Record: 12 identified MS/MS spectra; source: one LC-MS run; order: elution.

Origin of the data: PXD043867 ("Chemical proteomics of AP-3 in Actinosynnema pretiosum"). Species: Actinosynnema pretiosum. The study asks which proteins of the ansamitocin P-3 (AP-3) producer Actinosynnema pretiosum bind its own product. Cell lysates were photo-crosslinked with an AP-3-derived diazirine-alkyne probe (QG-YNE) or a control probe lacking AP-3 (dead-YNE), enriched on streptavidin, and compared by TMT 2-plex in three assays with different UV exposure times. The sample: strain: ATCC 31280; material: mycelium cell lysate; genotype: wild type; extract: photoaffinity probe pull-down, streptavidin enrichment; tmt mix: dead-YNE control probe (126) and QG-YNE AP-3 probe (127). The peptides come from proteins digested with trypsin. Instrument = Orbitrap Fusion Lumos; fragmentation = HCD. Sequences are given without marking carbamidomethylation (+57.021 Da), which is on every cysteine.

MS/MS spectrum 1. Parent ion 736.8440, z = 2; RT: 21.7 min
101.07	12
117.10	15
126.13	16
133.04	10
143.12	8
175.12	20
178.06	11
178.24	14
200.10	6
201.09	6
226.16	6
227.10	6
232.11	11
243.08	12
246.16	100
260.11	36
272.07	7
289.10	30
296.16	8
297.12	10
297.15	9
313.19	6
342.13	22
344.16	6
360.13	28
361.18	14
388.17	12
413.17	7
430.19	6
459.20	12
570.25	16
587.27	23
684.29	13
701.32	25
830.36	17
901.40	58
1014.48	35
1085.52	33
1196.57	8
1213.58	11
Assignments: y1 +R 175.12; y2 +A 246.16; y3 +D 361.18; y5 +PE 587.27; y6 +N 701.32; y7 +E 830.36; y8 +A 901.40; y9 +I 1014.48; y10 +A 1085.52; y11 +Q 1213.58; b2 +VC 260.11; b3 +Q 388.17; b4 +A 459.20; y3-NH3 344.16; y5-NH3 570.25; y6-NH3 684.29; a2 232.11; int(QA) 200.10; int(AE) 201.09; int(PE) 227.10; int(CQ) 289.10; int(QAI) 313.19; int(PED) 342.13; int(CQA) 360.13; int(PEDA) 413.17; Q immonium 101.07; C(cam) immonium 133.04
Leading candidate: VCQAIAENPEDAR (firm)

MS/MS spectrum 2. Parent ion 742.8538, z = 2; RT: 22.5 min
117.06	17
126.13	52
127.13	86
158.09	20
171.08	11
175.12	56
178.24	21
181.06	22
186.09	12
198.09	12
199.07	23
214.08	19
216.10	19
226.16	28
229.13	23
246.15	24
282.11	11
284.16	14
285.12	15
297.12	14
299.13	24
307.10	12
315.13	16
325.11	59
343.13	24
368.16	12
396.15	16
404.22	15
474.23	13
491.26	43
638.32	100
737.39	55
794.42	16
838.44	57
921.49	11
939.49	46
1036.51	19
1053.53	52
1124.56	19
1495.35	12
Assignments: y1 +R 175.12; y2 +A 246.15; y4 +GT 404.22; y6 +FS 638.32; y7 +V 737.39; y8 +T 838.44; y9 +T 939.49; y10 +N 1053.53; y11 +A 1124.56; y1-NH3 158.09; y2-NH3 229.13; y5-NH3 474.23; b2-H2O 199.07; b4-H2O 343.13; int(AN) 186.09; int(NT-H2O) 198.09; int(NT) 216.10
Leading candidate: ESGSANTTVFSGTAR (firm)

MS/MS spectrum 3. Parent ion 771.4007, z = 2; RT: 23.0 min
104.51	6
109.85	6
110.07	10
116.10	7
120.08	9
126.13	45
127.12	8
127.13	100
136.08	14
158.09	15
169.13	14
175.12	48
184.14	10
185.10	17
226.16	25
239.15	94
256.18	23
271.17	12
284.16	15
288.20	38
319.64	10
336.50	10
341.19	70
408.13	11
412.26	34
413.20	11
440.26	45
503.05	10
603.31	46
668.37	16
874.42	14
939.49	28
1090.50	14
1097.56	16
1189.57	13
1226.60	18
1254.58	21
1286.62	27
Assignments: y1 +R 175.12; y2 +L 288.20; y5 +GEE 603.31; y8 +VGD 874.42; y10 +SE 1090.50; y11 +V 1189.57; y12 +P 1286.62; b2 +VR 256.18; b6 668.37; b9 +VGD 939.49; b12 +GEE 1254.58; y1-NH3 158.09; y2-NH3 271.17; b2-NH3 239.15; a12 1226.60; int(PVS) 284.16; int(PVSE) 413.20
Leading candidate: VRPVSEVGDGEELR (firm)

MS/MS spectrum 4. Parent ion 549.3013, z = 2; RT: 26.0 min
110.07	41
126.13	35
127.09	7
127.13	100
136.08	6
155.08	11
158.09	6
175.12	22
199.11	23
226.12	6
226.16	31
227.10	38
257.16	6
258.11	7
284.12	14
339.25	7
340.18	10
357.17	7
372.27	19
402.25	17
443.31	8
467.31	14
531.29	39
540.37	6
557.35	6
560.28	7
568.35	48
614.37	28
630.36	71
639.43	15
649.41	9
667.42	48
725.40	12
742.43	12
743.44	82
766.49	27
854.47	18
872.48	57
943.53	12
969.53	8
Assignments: y1 +R 175.12; y3 +QV 402.25; y4 +E 531.29; y5 +V 630.36; y6 +L 743.44; y7 +E 872.48; y8 +P 969.53; b3 +AGP 226.12; y1-NH3 158.09; y2-NH3 257.16; y7-H2O 854.47; int(GPE) 284.12; int(PEL) 340.18; int(VEQ) 357.17
Leading candidate: AGPELVEQVR (firm)

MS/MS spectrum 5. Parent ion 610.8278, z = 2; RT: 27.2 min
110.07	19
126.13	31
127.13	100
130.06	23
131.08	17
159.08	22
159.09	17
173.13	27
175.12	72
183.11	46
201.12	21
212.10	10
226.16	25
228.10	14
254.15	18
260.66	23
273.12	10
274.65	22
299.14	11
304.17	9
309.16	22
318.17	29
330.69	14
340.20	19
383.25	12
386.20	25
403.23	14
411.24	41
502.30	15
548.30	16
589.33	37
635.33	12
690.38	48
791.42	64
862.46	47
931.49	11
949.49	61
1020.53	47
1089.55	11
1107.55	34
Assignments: y1 +R 175.12; y3 +LD 403.23; y4 +V 502.30; y5 +S 589.33; y6 +T 690.38; y7 +T 791.42; y8 +A 862.46; y9 +S 949.49; y10 +A 1020.53; y11 +S 1107.55; b2 +LS 201.12; y2-NH3 273.12; y3-NH3 386.20; y11-H2O 1089.55; b2-H2O 183.11; b3-H2O 254.15; a2 173.13; int(SA-CO) 131.08; int(SA) 159.08
Leading candidate: LSASATTSVLDR (firm)

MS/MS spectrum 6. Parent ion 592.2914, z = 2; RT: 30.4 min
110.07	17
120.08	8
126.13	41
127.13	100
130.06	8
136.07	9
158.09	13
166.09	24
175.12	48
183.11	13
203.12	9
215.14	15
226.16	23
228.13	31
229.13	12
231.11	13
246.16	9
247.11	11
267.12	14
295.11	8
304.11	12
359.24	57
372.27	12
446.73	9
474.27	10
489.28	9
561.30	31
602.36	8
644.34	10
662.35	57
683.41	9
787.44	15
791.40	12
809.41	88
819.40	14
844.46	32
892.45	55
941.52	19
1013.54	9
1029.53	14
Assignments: y1 +R 175.12; y2 +A 246.16; y3 +L 359.24; y4 +D 474.27; y5 +S 561.30; y6 +T 662.35; y7 +F 809.41; b3 +GAV 228.13; y1-NH3 158.09; y2-NH3 229.13; y6-H2O 644.34; y7-H2O 791.40; y8-CH4SO 892.45; int(VM[+15.9949]) 247.11; int(M[+15.9949]F-CO) 267.12; int(M[+15.9949]F) 295.11; int(TSD) 304.11; F immonium 120.08
Leading candidate: GAVM[+15.9949]FTSDLAR (firm)

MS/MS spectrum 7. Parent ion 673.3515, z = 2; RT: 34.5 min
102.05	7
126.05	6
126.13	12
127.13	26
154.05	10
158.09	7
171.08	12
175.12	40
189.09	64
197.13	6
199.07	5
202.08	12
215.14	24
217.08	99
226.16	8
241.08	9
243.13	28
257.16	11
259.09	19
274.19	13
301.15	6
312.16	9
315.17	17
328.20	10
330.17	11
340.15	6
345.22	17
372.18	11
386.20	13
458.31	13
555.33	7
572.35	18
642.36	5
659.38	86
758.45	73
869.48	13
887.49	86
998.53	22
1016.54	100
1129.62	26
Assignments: y1 +R 175.12; y2 +V 274.19; y3 +A 345.22; y4 +L 458.31; y5 +N 572.35; y6 +S 659.38; y7 +V 758.45; y8 +E 887.49; y9 +E 1016.54; y10 +I 1129.62; b2 +SE 217.08; b3 +I 330.17; y1-NH3 158.09; y2-NH3 257.16; y3-NH3 328.20; y5-NH3 555.33; y6-NH3 642.36; y8-H2O 869.48; y9-H2O 998.53; b2-H2O 199.07; b3-H2O 312.16; a2 189.09; int(SN) 202.08; int(EI-CO) 215.14; int(EE-H2O) 241.08; int(EI) 243.13; int(EE) 259.09; int(VSN) 301.15; int(SNL) 315.17; int(EIE) 372.18; int(SNLA) 386.20; E immonium 102.05
Leading candidate: SEIEEVSNLAVR (firm)

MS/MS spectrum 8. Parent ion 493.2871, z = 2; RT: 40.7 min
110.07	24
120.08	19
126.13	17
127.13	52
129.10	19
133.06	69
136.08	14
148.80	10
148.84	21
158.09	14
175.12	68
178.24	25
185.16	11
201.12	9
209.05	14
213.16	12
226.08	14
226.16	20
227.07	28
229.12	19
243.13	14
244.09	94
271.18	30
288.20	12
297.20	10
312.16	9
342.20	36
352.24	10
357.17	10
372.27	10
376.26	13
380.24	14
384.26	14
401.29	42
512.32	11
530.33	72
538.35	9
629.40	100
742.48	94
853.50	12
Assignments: y1 +R 175.12; y2 +L 288.20; y3 +L 401.29; y4 +E 530.33; y5 +V 629.40; y6 +L 742.48; b2 +DQ 244.09; b3 +L 357.17; y1-NH3 158.09; y2-NH3 271.18; y3-NH3 384.26; y4-H2O 512.32; y7-NH3 853.50; b2-H2O 226.08; b2-NH3 227.07; int(LV-CO) 185.16; int(VE-CO) 201.12; int(LV) 213.16; int(VE) 229.12; int(EL) 243.13; int(LVE) 342.20
Leading candidate: DQLVELLR (firm)

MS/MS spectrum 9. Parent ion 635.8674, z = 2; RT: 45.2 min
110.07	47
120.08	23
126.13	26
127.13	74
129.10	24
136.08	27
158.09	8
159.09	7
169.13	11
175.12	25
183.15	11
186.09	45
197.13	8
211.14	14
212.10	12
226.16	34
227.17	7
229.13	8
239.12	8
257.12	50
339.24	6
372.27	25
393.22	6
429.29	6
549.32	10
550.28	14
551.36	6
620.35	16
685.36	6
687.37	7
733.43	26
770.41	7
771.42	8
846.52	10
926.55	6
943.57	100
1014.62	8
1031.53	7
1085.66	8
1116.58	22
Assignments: y1 +R 175.12; y3 +FA 393.22; y5 +GV 549.32; y6 +A 620.35; y7 +L 733.43; y8 +L 846.52; y9 +P 943.57; b2 +AN 186.09; b3 +A 257.12; y9-NH3 926.55; b3-H2O 239.12; a2 158.09; a3 229.13; int(PL-CO) 183.15; int(PL) 211.14; int(PLLAGV) 551.36; F immonium 120.08
Leading candidate: ANAAPLLAGVFAR (firm)

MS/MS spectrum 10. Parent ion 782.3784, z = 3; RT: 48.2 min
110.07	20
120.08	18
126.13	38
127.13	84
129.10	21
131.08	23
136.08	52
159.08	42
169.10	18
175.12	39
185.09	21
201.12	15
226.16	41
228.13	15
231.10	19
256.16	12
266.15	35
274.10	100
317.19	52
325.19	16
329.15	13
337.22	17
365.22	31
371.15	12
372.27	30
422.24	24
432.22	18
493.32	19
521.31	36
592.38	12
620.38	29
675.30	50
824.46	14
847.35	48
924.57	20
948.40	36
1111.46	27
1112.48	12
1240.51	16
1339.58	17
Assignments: y1 +R 175.12; y3 +AA 317.19; y4 +D 432.22; y6 +NE 675.30; y8 +GD 847.35; y9 +T 948.40; y10 +Y 1111.46; y11 +E 1240.51; y12 +V 1339.58; b2 +SA 159.08; b3 +D 274.10; y6-H2O^2+ 329.15; a2 131.08; int(PA) 169.10; int(AVG) 228.13; int(VGV) 256.16; int(PPA) 266.15; int(PAVG) 325.19; int(PPAV) 365.22; int(PPAVG) 422.24; int(PPAVGV) 521.31; Y immonium 136.08
Leading candidate: SADLPPAVGVVVEYTGDNEDAAR (firm)

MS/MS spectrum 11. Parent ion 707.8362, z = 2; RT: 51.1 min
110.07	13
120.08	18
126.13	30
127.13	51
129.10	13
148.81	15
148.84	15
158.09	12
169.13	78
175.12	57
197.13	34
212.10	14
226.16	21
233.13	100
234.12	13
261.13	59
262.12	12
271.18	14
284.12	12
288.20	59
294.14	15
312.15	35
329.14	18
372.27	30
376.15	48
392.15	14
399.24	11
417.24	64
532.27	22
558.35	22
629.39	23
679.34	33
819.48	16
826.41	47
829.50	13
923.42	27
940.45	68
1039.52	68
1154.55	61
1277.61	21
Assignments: y1 +R 175.12; y2 +L 288.20; y3 +E 417.24; y4 +D 532.27; y5 +F 679.34; y6 +F 826.41; y7 +N 940.45; y8 +V 1039.52; y9 +D 1154.55; b2 +M[+15.9949]L 261.13; b3 +D 376.15; y1-NH3 158.09; y2-NH3 271.18; y3-H2O 399.24; y7-NH3 923.42; b2-CH4SO 197.13; b3-CH4SO 312.15; a2 233.13; int(NF-CO) 234.12; int(NF) 262.12; int(DVN) 329.14; int(FDE) 392.15; F immonium 120.08
Leading candidate: M[+15.9949]LDVNFFDELR (firm)

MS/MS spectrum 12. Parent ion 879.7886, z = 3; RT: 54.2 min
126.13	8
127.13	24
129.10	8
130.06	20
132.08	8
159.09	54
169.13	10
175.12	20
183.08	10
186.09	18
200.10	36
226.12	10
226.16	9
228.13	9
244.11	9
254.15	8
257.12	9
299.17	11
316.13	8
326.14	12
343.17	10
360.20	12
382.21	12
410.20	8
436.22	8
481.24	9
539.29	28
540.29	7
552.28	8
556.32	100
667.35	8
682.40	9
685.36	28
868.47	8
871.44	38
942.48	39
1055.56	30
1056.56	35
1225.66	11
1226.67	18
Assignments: y1 +R 175.12; y3 +GQ 360.20; y5 +PV 556.32; y6 +E 685.36; y7 +W 871.44; y7^2+ 436.22; y8 +A 942.48; y9 +L 1055.56; y11 +GI 1225.66; b2 +AQ 200.10; y3-NH3 343.17; y5-NH3 539.29; y6-H2O 667.35; b2-NH3 183.08; b4-NH3 410.20; b5-NH3 481.24; b6-NH3 552.28; int(NA) 186.09; int(LN) 228.13; int(GW) 244.11; int(PVG) 254.15; int(NAA) 257.12; int(LNA) 299.17; int(WE) 316.13; int(PVGQ) 382.21; W immonium 159.09; y9 isotope 1056.56
Leading candidate: AQLNAAAGSIQGSGWGILAWEPVGQR (good)